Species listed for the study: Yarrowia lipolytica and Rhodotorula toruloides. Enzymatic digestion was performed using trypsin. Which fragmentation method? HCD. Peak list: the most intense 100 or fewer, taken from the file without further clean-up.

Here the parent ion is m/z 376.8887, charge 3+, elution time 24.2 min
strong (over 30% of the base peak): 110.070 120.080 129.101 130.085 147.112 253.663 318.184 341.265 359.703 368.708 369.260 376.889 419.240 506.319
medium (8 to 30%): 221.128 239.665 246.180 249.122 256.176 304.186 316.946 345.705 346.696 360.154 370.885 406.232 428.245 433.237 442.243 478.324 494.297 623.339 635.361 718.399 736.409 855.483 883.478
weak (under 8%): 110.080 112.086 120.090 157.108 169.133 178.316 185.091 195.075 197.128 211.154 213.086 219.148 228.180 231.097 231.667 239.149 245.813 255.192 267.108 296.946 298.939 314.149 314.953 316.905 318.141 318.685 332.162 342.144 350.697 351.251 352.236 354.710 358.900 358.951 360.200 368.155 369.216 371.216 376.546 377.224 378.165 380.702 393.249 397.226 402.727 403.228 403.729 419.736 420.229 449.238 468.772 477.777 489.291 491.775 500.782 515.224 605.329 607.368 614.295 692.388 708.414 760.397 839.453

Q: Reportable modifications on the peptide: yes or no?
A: No, none.

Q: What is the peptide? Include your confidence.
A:
1. RVLHETFVK: 99%

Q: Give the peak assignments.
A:
147.11 y1
246.18 y2
393.25 y3
197.13 y3++
494.30 y4
623.34 y5
760.40 y6
380.70 y6++
256.18 b2
369.26 b3
506.32 b4
253.66 b4++
635.36 b5
318.18 b5++
736.41 b6
368.71 b6++
883.48 b7
442.24 b7++
491.78 b8++
129.10 y1-H2O
130.09 y1-NH3
605.33 y5-H2O
477.78 y8-H2O++
239.15 b2-NH3
120.08 b2-NH3++
351.25 b3-H2O
352.24 b3-NH3
489.29 b4-NH3
718.40 b6-H2O
359.70 b6-H2O++
433.24 b7-H2O++
228.18 a2
341.27 a3
478.32 a4
607.37 a5
708.41 a6
855.48 a7
370.89 prec-H2O+++
376.89 prec+++
213.09 ET-H2O internal
221.13 TF-CO internal
231.10 ET internal
249.12 TF internal
267.11 HE internal
360.15 ETF-H2O internal
368.16 HET internal
378.17 ETF internal
515.22 HETF internal
110.07 immonium H
112.09 immonium R-NH3
318.69 b5++ isotope
371.22 prec-H2O+++ isotope
377.22 prec+++ isotope

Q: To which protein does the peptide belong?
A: General negative regulator of transcription subunit 1 (Rt10032_c17g5878, A0A511KNE0, Rhodotorula toruloides), residues 1564 to 1572; it is shared, with other genes numbering 2.